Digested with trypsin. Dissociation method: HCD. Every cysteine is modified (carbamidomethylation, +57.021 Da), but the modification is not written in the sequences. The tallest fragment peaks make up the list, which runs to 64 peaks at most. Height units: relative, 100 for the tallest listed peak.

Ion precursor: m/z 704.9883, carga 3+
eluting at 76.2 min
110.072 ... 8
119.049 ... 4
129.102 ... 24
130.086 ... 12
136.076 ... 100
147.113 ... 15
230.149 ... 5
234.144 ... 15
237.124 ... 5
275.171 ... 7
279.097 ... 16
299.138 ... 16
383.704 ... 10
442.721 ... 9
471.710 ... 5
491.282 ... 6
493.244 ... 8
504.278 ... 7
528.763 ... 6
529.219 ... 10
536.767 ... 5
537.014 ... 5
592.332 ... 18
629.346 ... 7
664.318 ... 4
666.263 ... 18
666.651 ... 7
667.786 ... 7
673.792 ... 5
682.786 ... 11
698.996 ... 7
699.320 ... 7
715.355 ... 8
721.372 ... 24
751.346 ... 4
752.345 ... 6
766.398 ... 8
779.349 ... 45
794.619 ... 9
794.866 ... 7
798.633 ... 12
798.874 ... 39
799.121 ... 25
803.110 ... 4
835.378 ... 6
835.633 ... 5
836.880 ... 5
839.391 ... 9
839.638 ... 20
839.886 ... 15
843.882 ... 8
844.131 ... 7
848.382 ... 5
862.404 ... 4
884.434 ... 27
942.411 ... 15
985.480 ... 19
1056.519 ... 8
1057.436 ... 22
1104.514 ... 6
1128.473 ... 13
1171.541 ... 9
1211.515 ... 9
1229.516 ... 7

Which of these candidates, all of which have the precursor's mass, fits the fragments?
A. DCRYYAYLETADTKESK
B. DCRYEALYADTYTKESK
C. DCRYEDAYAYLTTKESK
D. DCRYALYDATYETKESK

D; DCRYALYDATYETKESK. Matching b and y ions: 4 for A, 4 for B, 4 for C and 20 for D.

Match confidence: 0.99
Explained peaks: 129.102 = y1-H2O, 130.086 = y1-NH3, 136.076 = immonium Y, 147.113 = y1, 230.149 = int(TK), 234.144 = y2, 279.097 = int(YD), 442.721 = y7++, 471.710 = b7++, 491.282 = y4, 493.244 = y8++, 528.763 = y9++, 529.219 = b8++, 592.332 = y5, 666.263 = b5, 699.320 = precursor-NH3+++, 721.372 = y6, 751.346 = y13-NH3++, 779.349 = b6, 884.434 = y7, 942.411 = b7, 985.480 = y8, 1056.519 = y9, 1057.436 = b8, 1128.473 = b9, 1171.541 = y10, 1211.515 = b10-H2O, 1229.516 = b10